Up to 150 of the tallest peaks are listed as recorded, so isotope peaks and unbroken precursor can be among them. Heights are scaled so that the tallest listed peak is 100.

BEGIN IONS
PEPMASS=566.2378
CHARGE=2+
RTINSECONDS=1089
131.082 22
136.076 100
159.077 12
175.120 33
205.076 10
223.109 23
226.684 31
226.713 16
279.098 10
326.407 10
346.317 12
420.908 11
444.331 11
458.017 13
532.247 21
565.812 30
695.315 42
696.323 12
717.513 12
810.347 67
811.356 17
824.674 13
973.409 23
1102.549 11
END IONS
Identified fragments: 131.082 = a2, 136.076 = immonium Y, 159.077 = b2, 175.120 = y1, 279.098 = YD internal, 532.247 = y4, 695.315 = y5, 696.323 = y5 isotope, 810.347 = y6, 811.356 = y6 isotope, 973.409 = y7
Best candidate: ASYDYNQDR
Confidence: 99%
Molecular formula: C47H66N14O19 | Theoretical neutral mass: 1130.4629 Da | Error: -1.6 ppm | Backbone bonds with an ion: 5 of 8 | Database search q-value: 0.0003 | Protein: Msx2-interacting protein (SPEN, Q96T58) | Position in protein: 622-630 | Organism: Homo sapiens | Neutral mass: 1130.461 Da

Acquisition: Source organism: Homo sapiens. Sample conditions: strain: HEK293T; material: nuclear extract; extract: pull-down with biotinylated G4-containing core promoter DNA; treatment: TMPyP4; dose: 20 µM. Proteolysis: trypsin. How were the spectra acquired? On Orbitrap Exploris 480, using HCD.